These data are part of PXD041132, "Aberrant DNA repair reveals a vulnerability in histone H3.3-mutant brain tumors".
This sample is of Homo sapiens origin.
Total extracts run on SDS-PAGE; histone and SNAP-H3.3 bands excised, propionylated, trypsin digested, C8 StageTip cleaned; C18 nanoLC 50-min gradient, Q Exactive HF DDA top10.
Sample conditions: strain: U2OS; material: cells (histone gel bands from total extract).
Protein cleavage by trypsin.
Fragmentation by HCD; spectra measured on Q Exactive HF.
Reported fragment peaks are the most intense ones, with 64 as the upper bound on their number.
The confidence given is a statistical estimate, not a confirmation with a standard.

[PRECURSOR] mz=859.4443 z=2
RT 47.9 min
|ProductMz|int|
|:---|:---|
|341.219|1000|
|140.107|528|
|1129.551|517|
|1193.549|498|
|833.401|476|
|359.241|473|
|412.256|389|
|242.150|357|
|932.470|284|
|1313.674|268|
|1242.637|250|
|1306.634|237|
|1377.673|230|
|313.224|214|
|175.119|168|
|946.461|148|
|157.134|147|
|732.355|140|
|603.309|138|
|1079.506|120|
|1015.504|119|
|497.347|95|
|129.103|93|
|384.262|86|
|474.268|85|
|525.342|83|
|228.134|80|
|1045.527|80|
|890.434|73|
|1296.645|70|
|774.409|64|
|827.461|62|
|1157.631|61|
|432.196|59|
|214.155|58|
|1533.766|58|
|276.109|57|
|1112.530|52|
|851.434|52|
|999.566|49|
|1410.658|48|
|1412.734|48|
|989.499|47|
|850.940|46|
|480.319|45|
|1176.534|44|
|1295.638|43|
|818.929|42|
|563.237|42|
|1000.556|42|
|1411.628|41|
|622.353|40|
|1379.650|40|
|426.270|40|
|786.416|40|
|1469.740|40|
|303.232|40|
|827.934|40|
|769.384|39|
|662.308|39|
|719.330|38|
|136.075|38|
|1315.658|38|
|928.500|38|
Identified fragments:
* 175.119 = y1 +R
* 359.241 = y2 +K[+56.0262]
* 474.268 = y3 +D
* 603.309 = y4 +E
* 732.355 = y5 +E
* 833.401 = y6 +T
* 932.470 = y7 +V
* 1079.506 = y8 +M[+15.9949]
* 1193.549 = y9 +N
* 1306.634 = y10 +I
* 1377.673 = y11 +A
* 1533.766 = y13 +GV
* 242.150 = b2 +K[+56.0262]G
* 341.219 = b3 +V
* 412.256 = b4 +A
* 525.342 = b5 +I
* 786.416 = b7 +NM[+15.9949]
* 1015.504 = y8-CH4SO
* 1129.551 = y9-CH4SO
* 1242.637 = y10-CH4SO
* 1313.674 = y11-CH4SO
* 1412.734 = y12-CH4SO
* 622.353 = b6-NH3
* 157.134 = a1
* 214.155 = a2
* 313.224 = a3
* 384.262 = a4
* 497.347 = a5
* 228.134 = IN internal
Proposed sequence: K[+56.0262]GVAINM[+15.9949]VTEEDK[+56.0262]R (prob. 0.90)
Mods: propionylation on K1, oxidation on M7 and propionylation on K13 | Chemical formula: C72H124N20O26S | Calculated mass: 1716.8716 Da | Precursor error: +1.4 ppm | Matched intensity: 74% | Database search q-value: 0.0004 | Source protein: Eukaryotic initiation factor 4A-I (EIF4A1, P60842) | Position in protein: 369-382 | Observed mass: 1716.874 Da | Order not fixed by the main ion series: none